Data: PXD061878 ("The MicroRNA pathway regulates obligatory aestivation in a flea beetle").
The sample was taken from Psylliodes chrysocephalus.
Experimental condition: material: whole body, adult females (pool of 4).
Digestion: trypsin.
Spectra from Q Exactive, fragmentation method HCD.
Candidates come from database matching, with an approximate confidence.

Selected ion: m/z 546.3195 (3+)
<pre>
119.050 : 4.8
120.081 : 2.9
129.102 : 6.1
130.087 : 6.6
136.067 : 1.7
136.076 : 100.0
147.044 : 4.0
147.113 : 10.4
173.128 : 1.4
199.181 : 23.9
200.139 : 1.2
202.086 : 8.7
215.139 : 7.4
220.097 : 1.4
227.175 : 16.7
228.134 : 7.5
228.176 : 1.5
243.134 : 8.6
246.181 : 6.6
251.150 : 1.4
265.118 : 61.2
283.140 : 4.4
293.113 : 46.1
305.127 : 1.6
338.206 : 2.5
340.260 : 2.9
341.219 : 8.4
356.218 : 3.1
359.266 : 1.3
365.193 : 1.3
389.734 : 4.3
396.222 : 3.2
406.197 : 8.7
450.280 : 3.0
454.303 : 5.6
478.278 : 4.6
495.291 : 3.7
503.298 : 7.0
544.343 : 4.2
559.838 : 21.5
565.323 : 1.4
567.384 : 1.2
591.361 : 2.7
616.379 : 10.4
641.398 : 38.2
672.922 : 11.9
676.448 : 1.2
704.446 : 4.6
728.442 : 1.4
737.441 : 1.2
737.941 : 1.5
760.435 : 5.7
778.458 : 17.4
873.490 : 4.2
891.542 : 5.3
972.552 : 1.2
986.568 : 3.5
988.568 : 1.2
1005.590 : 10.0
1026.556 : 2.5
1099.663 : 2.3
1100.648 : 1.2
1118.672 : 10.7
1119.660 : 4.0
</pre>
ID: YELILNIHPGQIVK
Posterior probability: 99%
Molecular formula: C77H125N19O20
Precursor mass error: +1.1 ppm
Explained intensity: 88%
Bond coverage: 12 of 13
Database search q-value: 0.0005
Source protein: Inter-alpha-trypsin inhibitor heavy chain H4-like (PSYICH_LOCUS13579, A0A9P0D302)
Protein positions: 169-182
Organism: Psylliodes chrysocephalus
Neutral mass: 1635.937 Da
Peaks accounted for: {"immonium Y": 136.076, "a2": 265.118, "b2": 293.113, "y6": 641.398, "LI-CO internal": 199.181, "y10^2": 559.838, "y7": 778.458, "LI internal": 227.175, "y12^2": 672.922, "y10": 1118.672, "y1": 147.113, "y11^2": 616.379, "y9": 1005.590, "b3": 406.197, "EL internal": 243.134, "ILN internal": 341.219, "LN internal": 228.134, "EL-CO internal": 215.139, "y9^2": 503.298, "y1-NH3": 130.087, "y2": 246.181, "y1-H2O": 129.102, "LILN internal": 454.303, "y8": 891.542, "LNIH internal": 478.278, "PGQ internal": 283.140, "y7^2": 389.734, "y5": 544.343, "PGQIV internal": 495.291, "PGQI internal": 396.222, "ELI internal": 356.218, "LIL internal": 340.260, "ELI-H2O internal": 338.206, "y13^2 isotope": 737.941, "IH internal": 251.150, "y13-H2O^2": 728.442, "NIH internal": 365.193, "y3": 359.266, "LN-CO internal": 200.139, "y13^2": 737.441}